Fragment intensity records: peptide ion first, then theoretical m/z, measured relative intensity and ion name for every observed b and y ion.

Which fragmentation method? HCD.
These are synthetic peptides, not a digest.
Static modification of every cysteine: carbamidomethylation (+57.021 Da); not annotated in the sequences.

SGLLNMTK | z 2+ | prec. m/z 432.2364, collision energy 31
mz[145.061]=343 "b_2", mz[147.113]=210 "y_1", mz[248.160]=331 "y_2", mz[258.145]=405 "b_3",
mz[303.668]=24 "y_5²⁺", mz[360.210]=85 "y_6²⁺", mz[371.229]=103 "b_4", mz[379.201]=171 "y_3",
mz[388.720]=9 "y_7²⁺", mz[493.244]=574 "y_4", mz[606.328]=999 "y_5", mz[616.312]=10 "b_6",
mz[719.412]=314 "y_6", mz[776.433]=347 "y_7"

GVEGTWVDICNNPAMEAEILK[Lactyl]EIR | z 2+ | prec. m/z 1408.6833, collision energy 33
mz[175.119]=834 "y_1", mz[730.446]=747 "y_5", mz[1172.652]=657 "y_9", mz[1374.730]=509 "y_11",
mz[1471.782]=999 "y_12"

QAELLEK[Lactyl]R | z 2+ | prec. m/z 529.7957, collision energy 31
mz[175.119]=402 "y_1", mz[200.103]=205 "b_2", mz[309.184]=56 "y_4²⁺", mz[329.146]=160 "b_3",
mz[365.727]=53 "y_5²⁺", mz[375.235]=586 "y_2", mz[504.278]=833 "y_3", mz[555.314]=10 "b_5",
mz[617.362]=999 "y_4", mz[684.356]=13 "b_6", mz[730.446]=484 "y_5", mz[859.488]=659 "y_6",
mz[884.472]=9 "b_7", mz[930.525]=155 "y_7"

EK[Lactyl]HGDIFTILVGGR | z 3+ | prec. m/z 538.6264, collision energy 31
mz[175.119]=124 "y_1", mz[289.162]=500 "y_3", mz[330.166]=50 "b_2", mz[388.230]=858 "y_4",
mz[467.225]=23 "b_3", mz[501.314]=999 "y_5", mz[614.398]=368 "y_6", mz[639.273]=75 "b_5",
mz[663.359]=36 "b_11²⁺", mz[715.446]=137 "y_7", mz[752.357]=240 "b_6", mz[899.426]=63 "b_7",
mz[1000.473]=169 "b_8", mz[1113.557]=45 "b_9"

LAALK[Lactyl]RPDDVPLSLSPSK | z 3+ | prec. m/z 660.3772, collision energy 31
mz[147.113]=230 "y_1", mz[185.128]=880 "b_2", mz[234.145]=32 "y_2", mz[256.166]=364 "b_3",
mz[331.198]=552 "y_3", mz[369.250]=12 "b_4", mz[414.745]=322 "y_8²⁺", mz[418.230]=261 "y_4",
mz[526.790]=184 "b_9²⁺", mz[531.314]=63 "y_5", mz[569.366]=14 "b_5", mz[618.346]=441 "y_6",
mz[624.851]=20 "b_11²⁺", mz[705.883]=172 "y_13²⁺", mz[731.430]=216 "y_7", mz[805.941]=216 "y_14²⁺",
mz[828.483]=710 "y_8", mz[862.483]=263 "y_15²⁺", mz[898.002]=999 "y_16²⁺", mz[927.551]=150 "y_9",
mz[933.520]=306 "y_17²⁺", mz[937.547]=28 "b_8", mz[1042.578]=26 "y_10", mz[1052.573]=211 "b_9",
mz[1151.642]=279 "b_10", mz[1254.658]=13 "y_12"

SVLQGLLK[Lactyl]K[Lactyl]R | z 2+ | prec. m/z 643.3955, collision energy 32
mz[175.119]=492 "y_1", mz[187.108]=622 "b_2", mz[300.192]=218 "b_3", mz[375.235]=224 "y_2",
mz[401.263]=29 "y_5²⁺", mz[428.250]=46 "b_4", mz[429.774]=43 "y_6²⁺", mz[485.272]=20 "b_5",
mz[493.803]=58 "y_7²⁺", mz[550.345]=27 "y_8²⁺", mz[575.351]=303 "y_3", mz[688.435]=392 "y_4",
mz[801.519]=175 "y_5", mz[858.541]=999 "y_6", mz[911.556]=13 "b_8", mz[986.599]=456 "y_7",
mz[1099.683]=171 "y_8"

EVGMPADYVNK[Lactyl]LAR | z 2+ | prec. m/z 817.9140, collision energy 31
mz[175.119]=276 "y_1", mz[229.118]=155 "b_2", mz[246.156]=77 "y_2", mz[286.140]=634 "b_3",
mz[359.240]=87 "y_3", mz[417.180]=83 "b_4", mz[514.233]=14 "b_5", mz[559.356]=33 "y_4",
mz[561.301]=13 "y_9²⁺", mz[585.270]=22 "b_6", mz[609.828]=345 "y_10²⁺", mz[638.798]=15 "b_11²⁺",
mz[673.399]=71 "y_5", mz[675.348]=23 "y_11²⁺", mz[695.340]=4 "b_12²⁺", mz[772.468]=96 "y_6",
mz[935.531]=138 "y_7", mz[1050.558]=158 "y_8", mz[1121.595]=139 "y_9", mz[1218.648]=999 "y_10",
mz[1349.688]=7 "y_11", mz[1389.672]=5 "b_12", mz[1406.710]=159 "y_12"

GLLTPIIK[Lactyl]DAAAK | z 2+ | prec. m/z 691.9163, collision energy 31
mz[147.113]=199 "y_1", mz[171.113]=368 "b_2", mz[218.150]=92 "y_2", mz[284.197]=434 "b_3",
mz[289.187]=20 "y_3", mz[338.187]=16 "y_6²⁺", mz[360.224]=109 "y_4", mz[385.245]=277 "b_4",
mz[394.729]=7 "y_7²⁺", mz[475.251]=130 "y_5", mz[482.297]=9 "b_5", mz[499.798]=391 "y_9²⁺",
mz[550.322]=75 "y_10²⁺", mz[583.345]=3 "b_11²⁺", mz[595.381]=15 "b_6", mz[618.864]=9 "b_12²⁺",
mz[675.367]=238 "y_6", mz[708.465]=4 "b_7", mz[788.451]=217 "y_7", mz[901.535]=122 "y_8",
mz[998.588]=999 "y_9", mz[1099.636]=178 "y_10", mz[1212.720]=34 "y_11"

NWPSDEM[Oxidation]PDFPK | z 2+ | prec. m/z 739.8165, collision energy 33
mz[147.113]=117 "y_1", mz[244.166]=354 "y_2", mz[301.130]=317 "b_2", mz[391.234]=238 "y_3",
mz[398.182]=27 "b_3", mz[506.261]=27 "y_4", mz[589.755]=411 "y_10²⁺", mz[603.314]=531 "y_5",
mz[750.349]=125 "y_6", mz[879.392]=129 "y_7", mz[994.419]=139 "y_8", mz[1081.451]=297 "y_9",
mz[1178.503]=999 "y_10"

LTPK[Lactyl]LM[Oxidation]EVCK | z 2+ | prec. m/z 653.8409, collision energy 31
mz[147.113]=448 "y_1", mz[215.139]=999 "b_2", mz[398.191]=15 "y_6²⁺", mz[406.212]=5 "y_3",
mz[512.308]=36 "b_4", mz[535.254]=4 "y_4", mz[625.392]=19 "b_5", mz[901.470]=5 "b_7",
mz[1000.538]=11 "b_8", mz[1092.543]=31 "y_8"

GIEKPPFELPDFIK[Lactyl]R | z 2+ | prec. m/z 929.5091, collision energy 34
mz[171.113]=144 "b_2", mz[175.119]=89 "y_1", mz[300.155]=41 "b_3", mz[375.235]=24 "y_2",
mz[525.303]=65 "b_5", mz[635.388]=277 "y_4", mz[667.361]=44 "y_10²⁺", mz[715.888]=726 "y_11²⁺",
mz[750.414]=21 "y_5", mz[779.935]=23 "y_12²⁺", mz[847.467]=335 "y_6", mz[898.467]=12 "b_8",
mz[960.551]=158 "y_7", mz[1011.551]=12 "b_9", mz[1089.594]=85 "y_8", mz[1236.662]=92 "y_9",
mz[1333.715]=370 "y_10", mz[1430.768]=999 "y_11", mz[1558.863]=14 "y_12"

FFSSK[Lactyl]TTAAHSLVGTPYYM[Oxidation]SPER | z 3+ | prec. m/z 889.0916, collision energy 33
mz[175.119]=175 "y_1", mz[295.144]=604 "b_2", mz[382.176]=180 "b_3", mz[401.214]=110 "y_3",
mz[488.246]=184 "y_4", mz[529.734]=487 "y_8²⁺", mz[635.282]=130 "y_5", mz[798.345]=268 "y_6",
mz[826.891]=79 "y_14²⁺", mz[961.408]=171 "y_7", mz[998.975]=86 "y_18²⁺", mz[1058.461]=999 "y_8",
mz[1142.549]=80 "y_20²⁺", mz[1186.065]=262 "y_21²⁺", mz[1216.530]=663 "y_10", mz[1315.599]=237 "y_11",
mz[1350.669]=348 "b_12", mz[1428.683]=125 "y_12", mz[1515.715]=222 "y_13", mz[1652.774]=116 "y_14"

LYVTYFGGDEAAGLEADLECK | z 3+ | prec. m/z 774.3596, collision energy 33
mz[147.113]=999 "y_1", mz[277.155]=769 "b_2", mz[307.143]=627 "y_2", mz[436.186]=370 "y_3",
mz[549.270]=242 "y_4", mz[664.297]=325 "y_5", mz[735.334]=815 "y_6", mz[864.377]=942 "y_7",
mz[1034.482]=428 "y_9", mz[1105.519]=460 "y_10"

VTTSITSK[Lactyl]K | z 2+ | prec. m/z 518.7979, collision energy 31
mz[147.113]=90 "y_1", mz[201.123]=746 "b_2", mz[268.158]=9 "y_4²⁺", mz[302.171]=47 "b_3",
mz[324.700]=45 "y_5²⁺", mz[347.229]=231 "y_2", mz[368.216]=5 "y_6²⁺", mz[389.203]=71 "b_4",
mz[418.740]=25 "y_7²⁺", mz[434.261]=260 "y_3", mz[445.745]=8 "b_8²⁺", mz[535.309]=868 "y_4",
mz[648.393]=467 "y_5", mz[690.367]=37 "b_7", mz[735.425]=607 "y_6", mz[836.472]=999 "y_7",
mz[937.520]=412 "y_8"